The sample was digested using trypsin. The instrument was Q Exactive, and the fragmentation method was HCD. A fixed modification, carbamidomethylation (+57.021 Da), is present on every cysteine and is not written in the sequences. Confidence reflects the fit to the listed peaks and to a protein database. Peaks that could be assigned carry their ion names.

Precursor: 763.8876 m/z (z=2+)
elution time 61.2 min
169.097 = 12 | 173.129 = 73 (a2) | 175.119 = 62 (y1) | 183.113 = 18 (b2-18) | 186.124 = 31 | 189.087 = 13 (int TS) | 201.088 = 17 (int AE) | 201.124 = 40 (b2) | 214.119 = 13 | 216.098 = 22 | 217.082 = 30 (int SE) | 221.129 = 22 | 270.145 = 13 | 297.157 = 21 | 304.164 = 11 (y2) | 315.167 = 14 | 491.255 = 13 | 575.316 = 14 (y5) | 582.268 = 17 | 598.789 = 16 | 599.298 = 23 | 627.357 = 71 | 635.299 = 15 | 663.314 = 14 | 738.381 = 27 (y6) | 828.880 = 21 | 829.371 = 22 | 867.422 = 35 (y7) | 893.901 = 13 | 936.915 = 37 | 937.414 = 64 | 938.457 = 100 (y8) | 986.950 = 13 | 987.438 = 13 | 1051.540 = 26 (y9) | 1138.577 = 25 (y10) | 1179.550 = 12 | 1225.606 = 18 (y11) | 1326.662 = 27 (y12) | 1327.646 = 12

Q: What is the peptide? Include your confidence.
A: SLTSSIAEYALSER
Conf.: 99%

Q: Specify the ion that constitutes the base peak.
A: Assignment for m/z 938.457: y8, i.e. the last 8 residues (AEYALSER), charge 1+.

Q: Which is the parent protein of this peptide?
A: histidinol-phosphate transaminase (MMYC01_201531, A0A175WGW7), residues 276 to 289.

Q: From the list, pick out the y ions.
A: y1, y2, y5, y6, y7, y8, y9, y10, y11 and y12.